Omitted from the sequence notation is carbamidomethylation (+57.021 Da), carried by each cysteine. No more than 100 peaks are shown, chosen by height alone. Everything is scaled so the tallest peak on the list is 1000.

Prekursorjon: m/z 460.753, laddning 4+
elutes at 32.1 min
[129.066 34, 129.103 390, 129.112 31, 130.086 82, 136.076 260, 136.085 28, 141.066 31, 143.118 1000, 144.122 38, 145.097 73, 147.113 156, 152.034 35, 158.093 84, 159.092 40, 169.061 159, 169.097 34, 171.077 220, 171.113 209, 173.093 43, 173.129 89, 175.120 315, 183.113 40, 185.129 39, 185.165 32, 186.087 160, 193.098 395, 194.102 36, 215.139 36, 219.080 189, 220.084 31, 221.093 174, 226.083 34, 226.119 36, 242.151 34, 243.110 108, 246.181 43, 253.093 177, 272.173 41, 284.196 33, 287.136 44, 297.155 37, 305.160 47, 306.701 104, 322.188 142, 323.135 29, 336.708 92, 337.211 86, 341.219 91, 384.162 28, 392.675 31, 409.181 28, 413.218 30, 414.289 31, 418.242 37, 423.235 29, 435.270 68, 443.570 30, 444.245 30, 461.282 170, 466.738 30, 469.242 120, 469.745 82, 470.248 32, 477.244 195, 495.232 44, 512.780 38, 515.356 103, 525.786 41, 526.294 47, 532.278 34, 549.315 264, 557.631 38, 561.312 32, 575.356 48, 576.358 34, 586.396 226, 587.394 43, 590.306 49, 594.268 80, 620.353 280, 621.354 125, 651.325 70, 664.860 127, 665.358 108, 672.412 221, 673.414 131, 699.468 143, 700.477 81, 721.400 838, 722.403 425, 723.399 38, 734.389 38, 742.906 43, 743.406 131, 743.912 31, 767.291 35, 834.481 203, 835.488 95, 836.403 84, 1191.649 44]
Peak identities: 175.120 -> y1 | 322.188 -> y2 | 435.270 -> y3 | 549.315 -> y4 | 620.353 -> y5 | 721.400 -> y6 | 834.481 -> y7 | 1191.649 -> y10 | 664.860 -> y11^2 | 443.570 -> y11^3 | 742.906 -> y13^2 | 171.113 -> b2 | 413.218 -> b5 | 469.242 -> b14^3 | 158.093 -> y1-NH3 | 305.160 -> y2-NH3 | 418.242 -> y3-NH3 | 734.389 -> y13-NH3^2 | 143.118 -> a2 | 145.097 -> internal TA-CO | 173.093 -> internal TA | 186.087 -> internal GQ | 215.139 -> internal IT | 243.110 -> internal GQG | 253.093 -> internal HD | 287.136 -> internal TAN | 409.181 -> internal GVHD | 495.232 -> internal HDNK | 129.112 -> immonium R | 144.122 -> a2 isotope | 621.354 -> y5 isotope | 665.358 -> y11^2 isotope | 722.403 -> y6 isotope | 835.488 -> y7 isotope
Call: GLGQGVHDNKITANLFR - 99%
Modifications: none; Calculated monoisotopic mass: 1838.9751 Da; From protein: Alpha-mannosidase 2 (Man2a1, P27046); Taxon: Mus musculus; Measured neutral mass: 1838.983 Da; Residues whose order the peaks leave open: G1-L2, G3-Q4, D8-K10

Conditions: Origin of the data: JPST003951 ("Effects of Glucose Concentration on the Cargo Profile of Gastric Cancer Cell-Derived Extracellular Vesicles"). The sample comes from Mus musculus. Experimental condition: strain: GAN-KP gastric cancer cells; material: extracellular vesicles from conditioned medium. The digest was prepared with trypsin. Which instrument? Q Exactive.